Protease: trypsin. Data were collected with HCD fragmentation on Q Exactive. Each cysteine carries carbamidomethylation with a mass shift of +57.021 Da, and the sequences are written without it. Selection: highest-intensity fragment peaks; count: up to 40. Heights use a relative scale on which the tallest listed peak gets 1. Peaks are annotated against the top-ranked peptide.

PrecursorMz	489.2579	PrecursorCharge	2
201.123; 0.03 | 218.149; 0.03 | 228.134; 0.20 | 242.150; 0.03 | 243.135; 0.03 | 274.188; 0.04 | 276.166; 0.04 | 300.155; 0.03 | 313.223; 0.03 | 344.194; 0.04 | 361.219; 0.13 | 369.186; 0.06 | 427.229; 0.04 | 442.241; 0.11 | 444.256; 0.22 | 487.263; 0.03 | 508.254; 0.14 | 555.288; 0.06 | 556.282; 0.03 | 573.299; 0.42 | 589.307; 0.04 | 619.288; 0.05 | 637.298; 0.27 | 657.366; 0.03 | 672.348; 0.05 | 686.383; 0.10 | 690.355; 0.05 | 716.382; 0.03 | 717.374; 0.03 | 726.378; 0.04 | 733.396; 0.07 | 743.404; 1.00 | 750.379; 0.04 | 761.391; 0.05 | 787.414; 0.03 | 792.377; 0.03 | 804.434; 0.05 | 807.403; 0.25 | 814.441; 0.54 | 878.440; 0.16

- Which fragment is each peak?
  b3 228.13 | int. AGL 242.15 | y2 274.19 | int. GLE 300.16 | y3-NH3 344.19 | y3 361.22 | y4-CH4SO 444.26 | y4 508.25 | y5-CH4SO 573.30 | y5-H2O 619.29 | y5 637.30 | y6-CH4SO 686.38 | y7-CH4SO 743.40 | y6 750.38 | y7 807.40 | y8-CH4SO 814.44 | y8 878.44

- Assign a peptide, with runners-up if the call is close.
  VAGLEM(ox)SVR (0.99)
Likely interfering peptide: RLGDFTAAK [z=2] - y2 218.15 | b4 442.24 | b5 589.31 | b6 690.36 | b7 761.39